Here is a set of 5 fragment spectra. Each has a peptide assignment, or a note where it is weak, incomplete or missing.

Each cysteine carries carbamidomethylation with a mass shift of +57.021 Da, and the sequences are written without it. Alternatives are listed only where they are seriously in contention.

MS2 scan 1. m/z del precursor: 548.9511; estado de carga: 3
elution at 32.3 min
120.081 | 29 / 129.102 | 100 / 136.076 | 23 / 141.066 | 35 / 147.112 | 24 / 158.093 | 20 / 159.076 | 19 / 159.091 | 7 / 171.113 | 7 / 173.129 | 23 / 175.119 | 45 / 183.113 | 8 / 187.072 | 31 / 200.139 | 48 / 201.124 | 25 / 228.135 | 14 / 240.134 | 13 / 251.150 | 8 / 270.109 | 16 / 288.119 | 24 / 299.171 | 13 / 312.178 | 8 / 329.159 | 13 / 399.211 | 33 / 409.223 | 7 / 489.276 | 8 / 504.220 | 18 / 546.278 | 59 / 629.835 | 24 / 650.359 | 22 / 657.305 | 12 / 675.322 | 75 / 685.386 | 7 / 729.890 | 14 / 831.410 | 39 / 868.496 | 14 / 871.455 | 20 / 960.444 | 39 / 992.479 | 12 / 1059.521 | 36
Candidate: ADTVAKVQ[+0.9840]GVEFSHR
Estimated confidence: 99%
Mass error: +2.9 ppm; Matched intensity: 64%; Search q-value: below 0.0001; Source protein: Apolipoprotein B-100 (APOB, P04114); Residues: 1853-1867
Fragment assignments: 120.081 [immonium F], 158.093 [y(1)-NH3], 159.076 [a(2)], 171.113 [internal VA], 173.129 [internal TV-CO], 175.119 [y(1)], 183.113 [internal TV-H2O], 187.072 [b(2)], 200.139 [internal AK], 201.124 [internal TV], 270.109 [b(3)-H2O], 288.119 [b(3)], 312.178 [y(2)], 329.159 [y(5)-H2O²⁺], 399.211 [y(3)], 546.278 [y(4)], 629.835 [y(11)²⁺], 657.305 [y(5)-H2O], 675.322 [y(5)], 685.386 [b(7)], 729.890 [y(13)²⁺], 831.410 [y(7)], 871.455 [b(9)], 1059.521 [y(9)]

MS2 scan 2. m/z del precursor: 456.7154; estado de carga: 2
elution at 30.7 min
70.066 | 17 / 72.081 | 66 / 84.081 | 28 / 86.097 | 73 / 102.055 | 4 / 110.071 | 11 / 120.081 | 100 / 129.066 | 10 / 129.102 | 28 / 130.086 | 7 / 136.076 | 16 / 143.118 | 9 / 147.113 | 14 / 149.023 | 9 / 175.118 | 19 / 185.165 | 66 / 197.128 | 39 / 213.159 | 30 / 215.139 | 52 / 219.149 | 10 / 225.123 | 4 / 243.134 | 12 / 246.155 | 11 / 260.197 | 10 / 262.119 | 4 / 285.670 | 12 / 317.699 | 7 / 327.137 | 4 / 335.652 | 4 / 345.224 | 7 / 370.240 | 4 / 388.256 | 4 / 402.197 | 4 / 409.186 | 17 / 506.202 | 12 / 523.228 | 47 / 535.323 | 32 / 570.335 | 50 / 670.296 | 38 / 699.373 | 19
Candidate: EIFNM[+31.9898]AR
Estimated confidence: 90%
Mass error: -0.9 ppm; Matched intensity: 44%; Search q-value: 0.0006; Source protein: Apolipoprotein B-100 (APOB, P04114); Residues: 428-434
Fragment assignments: 86.097 [immonium L/I], 102.055 [a(1)], 120.081 [immonium F], 175.118 [y(1)], 215.139 [a(2)], 225.123 [b(2)-H2O], 243.134 [b(2)], 246.155 [y(2)], 262.119 [y(4)²⁺], 327.137 [y(5)-NH3²⁺], 335.652 [y(5)²⁺], 409.186 [y(3)], 506.202 [y(4)-NH3], 523.228 [y(4)], 670.296 [y(5)]

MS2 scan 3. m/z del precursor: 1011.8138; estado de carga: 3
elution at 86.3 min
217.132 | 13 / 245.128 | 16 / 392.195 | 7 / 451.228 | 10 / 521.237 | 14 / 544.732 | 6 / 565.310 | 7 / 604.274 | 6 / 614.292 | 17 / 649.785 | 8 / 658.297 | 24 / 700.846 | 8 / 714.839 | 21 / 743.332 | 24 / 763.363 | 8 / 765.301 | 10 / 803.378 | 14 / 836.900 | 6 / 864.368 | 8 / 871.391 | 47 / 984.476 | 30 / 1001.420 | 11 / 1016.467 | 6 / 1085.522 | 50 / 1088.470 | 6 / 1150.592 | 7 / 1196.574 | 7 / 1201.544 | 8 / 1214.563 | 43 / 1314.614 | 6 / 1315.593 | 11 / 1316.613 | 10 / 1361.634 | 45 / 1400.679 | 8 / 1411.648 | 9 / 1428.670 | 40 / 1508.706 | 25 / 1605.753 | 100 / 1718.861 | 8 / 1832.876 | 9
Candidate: YDKNQ[+0.9840]DVHSINLPFFETLQEYFER
Estimated confidence: 80%
Other candidates: YDKN[+0.9840]QDVHSINLPFFETLQEYFER, probability 15%
The peaks do not settle the modification site.
Source protein: Apolipoprotein B-100 (APOB, P04114); Residues: 2060-2083
Fragment assignments (first sequence): 217.132 [internal PF-CO], 245.128 [internal PF], 392.195 [internal PFF], 451.228 [y(3)], 521.237 [b(4)], 544.732 [b(9)²⁺], 614.292 [y(4)], 649.785 [b(11)-NH3²⁺], 658.297 [b(11)²⁺], 714.839 [b(12)²⁺], 743.332 [y(5)], 763.363 [b(13)²⁺], 765.301 [b(6)], 803.378 [y(12)²⁺], 836.900 [b(14)²⁺], 864.368 [b(7)], 871.391 [y(6)], 984.476 [y(7)], 1001.420 [b(8)], 1016.467 [b(17)-H2O²⁺], 1085.522 [y(8)], 1088.470 [b(9)], 1201.544 [b(10)], 1214.563 [y(9)], 1315.593 [b(11)], 1361.634 [y(10)], 1400.679 [a(12)], 1411.648 [b(12)-NH3], 1428.670 [b(12)], 1508.706 [y(11)], 1605.753 [y(12)], 1832.876 [y(14)]

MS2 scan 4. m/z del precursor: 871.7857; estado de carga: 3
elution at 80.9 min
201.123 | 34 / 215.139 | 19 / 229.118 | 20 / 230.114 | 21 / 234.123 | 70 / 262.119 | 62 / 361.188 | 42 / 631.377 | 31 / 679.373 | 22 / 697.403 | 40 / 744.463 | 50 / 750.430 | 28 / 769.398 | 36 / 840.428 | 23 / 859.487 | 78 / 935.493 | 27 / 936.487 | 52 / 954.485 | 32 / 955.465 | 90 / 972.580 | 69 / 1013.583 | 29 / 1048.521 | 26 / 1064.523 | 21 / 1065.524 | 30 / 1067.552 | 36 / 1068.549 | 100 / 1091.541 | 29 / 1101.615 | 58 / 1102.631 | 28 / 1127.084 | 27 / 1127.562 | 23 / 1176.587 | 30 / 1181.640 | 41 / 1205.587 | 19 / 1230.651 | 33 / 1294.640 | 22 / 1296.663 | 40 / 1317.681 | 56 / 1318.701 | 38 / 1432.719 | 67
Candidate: NFVASHIAN[+0.9840]ILN[+0.9840]SEELDIQDLKK
Estimated confidence: 98%
Mass error: +0.7 ppm; Matched intensity: 64%; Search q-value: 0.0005; Source protein: Apolipoprotein B-100 (APOB, P04114); Residues: 591-613
Fragment assignments: 201.123 [internal N[+0.9840]I-CO], 229.118 [internal N[+0.9840]I], 234.123 [a(2)], 262.119 [b(2)], 361.188 [b(3)], 631.377 [y(5)], 744.463 [y(6)], 769.398 [b(7)], 840.428 [b(8)], 859.487 [y(7)], 955.465 [b(9)], 972.580 [y(8)], 1068.549 [b(10)], 1101.615 [y(9)], 1127.084 [y(20)²⁺], 1181.640 [b(11)], 1230.651 [y(10)], 1296.663 [b(12)], 1317.681 [y(11)], 1432.719 [y(12)]

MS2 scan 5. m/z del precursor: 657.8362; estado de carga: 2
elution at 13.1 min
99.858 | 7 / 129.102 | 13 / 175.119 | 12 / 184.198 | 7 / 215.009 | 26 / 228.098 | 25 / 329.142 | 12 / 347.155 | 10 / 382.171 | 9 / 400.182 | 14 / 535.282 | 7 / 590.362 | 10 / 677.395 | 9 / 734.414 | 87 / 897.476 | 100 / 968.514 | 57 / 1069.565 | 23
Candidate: SSATAYGSTVSKR
Estimated confidence: 99%
Mass error: +0.2 ppm; Matched intensity: 86%; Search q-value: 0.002; Source protein: Apolipoprotein B-100 (APOB, P04114); Residues: 1152-1164
Fragment assignments: 175.119 [y(1)], 228.098 [b(3)-H2O], 329.142 [b(4)-H2O], 347.155 [b(4)], 400.182 [b(5)-H2O], 535.282 [y(10)²⁺], 590.362 [y(5)], 677.395 [y(6)], 734.414 [y(7)], 897.476 [y(8)], 968.514 [y(9)], 1069.565 [y(10)]

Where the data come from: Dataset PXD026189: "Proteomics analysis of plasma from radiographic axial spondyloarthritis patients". Material from Homo sapiens was analysed. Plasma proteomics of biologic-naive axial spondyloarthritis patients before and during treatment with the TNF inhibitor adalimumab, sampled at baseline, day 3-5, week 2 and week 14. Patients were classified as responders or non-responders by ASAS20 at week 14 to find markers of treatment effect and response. Peptides were produced with trypsin as the protease. Note that the instrument was Q Exactive HF.